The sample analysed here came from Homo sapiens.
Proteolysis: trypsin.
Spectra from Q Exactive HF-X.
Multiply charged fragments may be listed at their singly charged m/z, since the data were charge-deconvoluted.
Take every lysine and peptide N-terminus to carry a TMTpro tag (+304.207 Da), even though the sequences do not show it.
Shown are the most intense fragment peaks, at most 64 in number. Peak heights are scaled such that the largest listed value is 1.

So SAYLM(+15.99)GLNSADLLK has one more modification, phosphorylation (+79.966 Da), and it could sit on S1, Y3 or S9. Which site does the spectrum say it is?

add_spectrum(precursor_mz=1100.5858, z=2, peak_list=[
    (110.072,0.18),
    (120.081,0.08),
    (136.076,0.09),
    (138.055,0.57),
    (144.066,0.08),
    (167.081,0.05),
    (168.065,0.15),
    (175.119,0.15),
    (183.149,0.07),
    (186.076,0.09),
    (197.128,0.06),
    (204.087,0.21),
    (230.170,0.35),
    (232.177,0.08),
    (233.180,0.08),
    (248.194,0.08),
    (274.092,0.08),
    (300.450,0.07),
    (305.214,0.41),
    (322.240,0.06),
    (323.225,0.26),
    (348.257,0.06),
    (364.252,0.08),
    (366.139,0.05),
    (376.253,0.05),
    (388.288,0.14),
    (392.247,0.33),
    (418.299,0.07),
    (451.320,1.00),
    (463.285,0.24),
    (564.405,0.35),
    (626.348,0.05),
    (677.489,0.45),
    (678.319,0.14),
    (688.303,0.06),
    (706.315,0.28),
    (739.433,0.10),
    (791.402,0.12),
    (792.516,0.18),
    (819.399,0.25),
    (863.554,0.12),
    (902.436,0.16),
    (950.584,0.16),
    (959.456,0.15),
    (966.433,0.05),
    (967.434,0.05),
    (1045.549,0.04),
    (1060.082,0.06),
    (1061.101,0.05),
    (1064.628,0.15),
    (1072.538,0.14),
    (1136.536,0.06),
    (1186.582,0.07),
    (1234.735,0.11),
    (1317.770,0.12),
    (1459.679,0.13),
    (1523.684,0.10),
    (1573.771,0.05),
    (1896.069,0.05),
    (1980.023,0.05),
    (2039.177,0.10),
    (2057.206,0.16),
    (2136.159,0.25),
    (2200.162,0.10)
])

The modification lies on Y3, hence SAY(+79.97)LM(+15.99)GLNSADLLK. b1 at 392.247 and b2 at 463.285: consistent with Y3, not with S1. Putting the modification on Y3 matches b3 at 706.315, b4 at 819.399 and y6 at 950.584; putting it on S9 does not.

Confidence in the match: almost certain
Matched peaks: 136.076 immonium Y; 305.214 whole tag; 364.252 a1; 392.247 b1; 451.320 y1; 463.285 b2; 564.405 y2; 677.489 y3; 678.319 a3; 688.303 b3-H2O; 706.315 b3; 791.402 a4; 792.516 y4; 819.399 b4; 863.554 y5; 902.436 b5-CH4SO; 950.584 y6; 959.456 b6-CH4SO; 966.433 b5; 967.434 b5 iso1; 1064.628 y7; 1072.538 b7-CH4SO; 1136.536 b7; 1186.582 b8-CH4SO; 1234.735 y9; 1317.770 y10-CH4SO; 1459.679 b11-CH4SO; 1523.684 b11; 2200.162 precursor